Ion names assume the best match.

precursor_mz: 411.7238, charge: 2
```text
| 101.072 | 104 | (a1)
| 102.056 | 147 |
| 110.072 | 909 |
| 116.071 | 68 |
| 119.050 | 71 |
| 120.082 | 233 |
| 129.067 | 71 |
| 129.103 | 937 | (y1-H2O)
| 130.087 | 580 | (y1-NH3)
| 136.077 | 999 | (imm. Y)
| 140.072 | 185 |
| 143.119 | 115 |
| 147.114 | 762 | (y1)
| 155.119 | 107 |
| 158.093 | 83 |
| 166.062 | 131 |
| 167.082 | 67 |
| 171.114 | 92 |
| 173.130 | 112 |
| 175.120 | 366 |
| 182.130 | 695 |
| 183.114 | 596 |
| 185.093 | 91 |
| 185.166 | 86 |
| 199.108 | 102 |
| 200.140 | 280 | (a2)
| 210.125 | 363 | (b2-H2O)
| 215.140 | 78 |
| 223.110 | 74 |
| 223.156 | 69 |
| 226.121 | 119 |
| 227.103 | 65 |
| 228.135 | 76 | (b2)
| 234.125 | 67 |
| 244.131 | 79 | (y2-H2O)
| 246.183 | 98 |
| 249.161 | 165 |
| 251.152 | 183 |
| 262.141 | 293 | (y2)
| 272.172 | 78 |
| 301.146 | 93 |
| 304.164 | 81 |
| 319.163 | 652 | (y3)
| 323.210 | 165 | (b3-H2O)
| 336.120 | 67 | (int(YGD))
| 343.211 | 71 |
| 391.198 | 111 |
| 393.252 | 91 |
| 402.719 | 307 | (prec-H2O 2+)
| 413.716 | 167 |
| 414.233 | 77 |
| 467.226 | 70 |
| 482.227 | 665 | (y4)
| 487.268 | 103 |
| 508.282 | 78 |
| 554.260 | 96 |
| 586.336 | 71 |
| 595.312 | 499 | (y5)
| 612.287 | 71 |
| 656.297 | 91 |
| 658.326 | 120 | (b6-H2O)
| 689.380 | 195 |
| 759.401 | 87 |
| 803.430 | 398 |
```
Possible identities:
#1 QVLYGDK, near certain, 99%
Modifications: none | Chemical formula: C37H59N9O12 | Bonds covered: 5 of 6 | Protein: Mitochondrial thiamine pyrophosphate carrier 1 (ANT1, Q5AAQ7) | Taxon: Candida albicans

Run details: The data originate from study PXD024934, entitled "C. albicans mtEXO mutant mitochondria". The sample is from Candida albicans. Recorded for this sample: material: isolated mitochondria; extract: FASP trypsin digest. Digestion of the proteins employed trypsin. Mass spectrometer LTQ Orbitrap Elite, fragmentation HCD.